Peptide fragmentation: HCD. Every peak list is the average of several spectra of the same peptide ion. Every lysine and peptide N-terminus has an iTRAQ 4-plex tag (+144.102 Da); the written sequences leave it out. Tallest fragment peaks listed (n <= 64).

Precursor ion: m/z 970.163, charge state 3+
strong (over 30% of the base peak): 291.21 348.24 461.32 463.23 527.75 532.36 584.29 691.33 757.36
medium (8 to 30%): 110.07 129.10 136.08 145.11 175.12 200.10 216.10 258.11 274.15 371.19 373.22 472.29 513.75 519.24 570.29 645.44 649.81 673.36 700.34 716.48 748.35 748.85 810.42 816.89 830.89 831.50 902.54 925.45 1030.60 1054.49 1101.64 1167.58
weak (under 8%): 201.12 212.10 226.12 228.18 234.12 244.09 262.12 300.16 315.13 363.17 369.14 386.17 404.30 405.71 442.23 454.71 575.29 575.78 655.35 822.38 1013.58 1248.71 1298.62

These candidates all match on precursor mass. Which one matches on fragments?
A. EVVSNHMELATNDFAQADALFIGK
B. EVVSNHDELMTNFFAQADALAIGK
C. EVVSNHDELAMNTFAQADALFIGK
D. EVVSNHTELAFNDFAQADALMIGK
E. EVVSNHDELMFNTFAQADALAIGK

B, that is, EVVSNHDELMTNFFAQADALAIGK. Matched b and y ions per candidate: 9 for A, 28 for B, 15 for C, 9 for D and 26 for E.

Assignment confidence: almost certain
Peak labels: 110.07 -> imm H, 145.11 -> cleaved tag, 200.10 -> int(AQ), 216.10 -> int(TN), 234.12 -> int(NF-CO), 258.11 -> int(ADA), 262.12 -> int(NF), 274.15 -> b1, 291.21 -> y1, 300.16 -> int(DAL), 315.13 -> int(QAD), 348.24 -> y2, 363.17 -> int(TNF), 371.19 -> int(ADAL), 373.22 -> b2, 386.17 -> int(AQAD), 405.71 -> b6²⁺, 454.71 -> b7-NH3²⁺, 461.32 -> y3, 463.23 -> b7²⁺, 472.29 -> b3, 519.24 -> b8-NH3²⁺, 527.75 -> b8²⁺, 532.36 -> y4, 575.29 -> b9-H2O²⁺, 575.78 -> b9-NH3²⁺, 584.29 -> b9²⁺, 645.44 -> y5, 649.81 -> b10²⁺, 655.35 -> b5-H2O, 673.36 -> b5, 691.33 -> b11-H2O²⁺, 700.34 -> b11²⁺, 716.48 -> y6, 748.35 -> b12-H2O²⁺, 748.85 -> b12-NH3²⁺, 757.36 -> b12²⁺, 810.42 -> b6, 822.38 -> b13-NH3²⁺, 830.89 -> b13²⁺, 831.50 -> y7, 902.54 -> y8, 925.45 -> b7, 1013.58 -> y9-NH3, 1030.60 -> y9, 1054.49 -> b8, 1101.64 -> y10, 1167.58 -> b9, 1248.71 -> y11, 1298.62 -> b10